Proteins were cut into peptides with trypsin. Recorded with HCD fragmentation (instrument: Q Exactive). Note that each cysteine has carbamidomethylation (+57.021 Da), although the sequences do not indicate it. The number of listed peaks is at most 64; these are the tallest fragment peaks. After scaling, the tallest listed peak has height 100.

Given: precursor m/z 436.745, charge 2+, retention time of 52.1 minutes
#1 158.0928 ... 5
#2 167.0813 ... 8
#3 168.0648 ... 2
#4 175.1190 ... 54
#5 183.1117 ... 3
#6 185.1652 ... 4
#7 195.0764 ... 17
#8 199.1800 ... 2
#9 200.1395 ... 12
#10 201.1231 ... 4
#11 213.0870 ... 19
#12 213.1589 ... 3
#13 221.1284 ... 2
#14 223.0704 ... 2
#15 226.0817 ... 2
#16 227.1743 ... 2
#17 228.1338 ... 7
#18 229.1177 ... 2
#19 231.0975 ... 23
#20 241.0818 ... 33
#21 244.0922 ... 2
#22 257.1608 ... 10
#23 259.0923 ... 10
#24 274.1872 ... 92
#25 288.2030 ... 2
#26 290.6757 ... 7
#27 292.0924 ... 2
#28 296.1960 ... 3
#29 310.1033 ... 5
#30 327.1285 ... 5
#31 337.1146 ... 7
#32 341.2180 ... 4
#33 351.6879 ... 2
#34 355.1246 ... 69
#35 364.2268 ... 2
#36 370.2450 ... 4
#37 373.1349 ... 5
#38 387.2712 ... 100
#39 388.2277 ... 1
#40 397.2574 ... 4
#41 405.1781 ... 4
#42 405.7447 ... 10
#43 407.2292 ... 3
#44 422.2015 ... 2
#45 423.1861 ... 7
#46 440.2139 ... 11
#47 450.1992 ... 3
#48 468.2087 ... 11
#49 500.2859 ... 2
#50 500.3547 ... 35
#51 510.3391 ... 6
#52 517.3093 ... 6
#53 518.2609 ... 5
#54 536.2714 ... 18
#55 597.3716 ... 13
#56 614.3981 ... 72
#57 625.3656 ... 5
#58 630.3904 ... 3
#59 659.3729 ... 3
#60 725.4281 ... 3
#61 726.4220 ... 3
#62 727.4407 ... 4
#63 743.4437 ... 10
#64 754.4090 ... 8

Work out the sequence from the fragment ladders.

The 2+ precursor at m/z 436.745 corresponds to a neutral mass of 871.475 Da.

y series, read from the C-terminus, beginning at water plus a proton (19.018):
y1 175.1190: +156.1012 = R
y2 274.1872: +99.0682 = V
y3 387.2712: +113.0840 = L/I
y4 500.3547: +113.0835 = L/I
y5 614.3981: +114.0434 = N
y6 743.4437: +129.0456 = E
Difference between MH+ and the last y ion: 129.04 = E

The b series is read from the N-terminus and starts from a proton (1.007):
b2 259.0923: +258.0850 = a gap consistent with E + E
b3 373.1349: +114.0426 = N

The spectrum is assigned to EENLIVR, calculated mass 871.476 Da. The steps do not tell L from I, so the letters chosen there are not shown by the ladders.

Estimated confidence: 0.99
Assignments: 387.2712 -> y3, 274.1872 -> y2, 614.3981 -> y5, 355.1246 -> b3-H2O, 175.1190 -> y1, 500.3547 -> y4, 241.0818 -> b2-H2O, 231.0975 -> a2, 597.3716 -> y5-NH3, 200.1395 -> internal NL-CO, 468.2087 -> b4-H2O, 259.0923 -> b2, 257.1608 -> y2-NH3, 743.4437 -> y6, 228.1338 -> internal NL, 373.1349 -> b3, 158.0928 -> y1-NH3, 341.2180 -> internal NLI, 370.2450 -> y3-NH3, 185.1652 -> internal IV-CO, 725.4281 -> y6-H2O, 213.1589 -> internal IV, 226.0817 -> internal EN-H2O, 199.1800 -> internal LI-CO, 244.0922 -> internal EN, 227.1743 -> internal LI